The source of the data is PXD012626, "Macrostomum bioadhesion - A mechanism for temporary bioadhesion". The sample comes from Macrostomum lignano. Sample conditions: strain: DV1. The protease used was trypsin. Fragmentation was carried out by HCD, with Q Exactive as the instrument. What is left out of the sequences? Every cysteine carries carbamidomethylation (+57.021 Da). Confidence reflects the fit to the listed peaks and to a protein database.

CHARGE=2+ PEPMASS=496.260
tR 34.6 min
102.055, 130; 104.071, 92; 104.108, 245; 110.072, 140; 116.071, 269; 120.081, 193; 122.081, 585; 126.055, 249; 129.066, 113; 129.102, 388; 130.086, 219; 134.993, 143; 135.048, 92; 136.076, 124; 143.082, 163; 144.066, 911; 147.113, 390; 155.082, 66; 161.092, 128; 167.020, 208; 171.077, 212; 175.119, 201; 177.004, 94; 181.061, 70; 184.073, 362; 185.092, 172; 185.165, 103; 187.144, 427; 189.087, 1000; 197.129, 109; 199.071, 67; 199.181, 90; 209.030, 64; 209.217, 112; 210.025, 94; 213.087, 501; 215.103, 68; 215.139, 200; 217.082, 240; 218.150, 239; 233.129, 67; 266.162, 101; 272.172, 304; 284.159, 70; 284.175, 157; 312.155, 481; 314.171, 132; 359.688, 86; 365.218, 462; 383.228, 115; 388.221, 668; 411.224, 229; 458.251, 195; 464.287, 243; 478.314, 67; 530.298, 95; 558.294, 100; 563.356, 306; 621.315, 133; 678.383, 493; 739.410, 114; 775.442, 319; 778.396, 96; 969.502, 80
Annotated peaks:
y1 +K	147.113
y2 +A	218.150
y3 +F	365.218
y4 +V	464.287
y5 +V	563.356
y6 +D	678.383
y7 +P	775.442
y7 2+	388.221
b2 +DT	217.082
y1-H2O	129.102
y1-NH3	130.086
b2-H2O	199.071
a2	189.087
internal PDV	312.155
internal DVV	314.171
internal PDVV	411.224
internal PDVVF	558.294
immonium F	120.081
Peptide candidates: {"DTPDVVFAK": 0.99}
Molecular formula: C45H70N10O15
Theoretical neutral mass: 990.5022 Da
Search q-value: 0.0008
Neutral mass: 990.505 Da
Order not fixed by the main ion series: D1-T2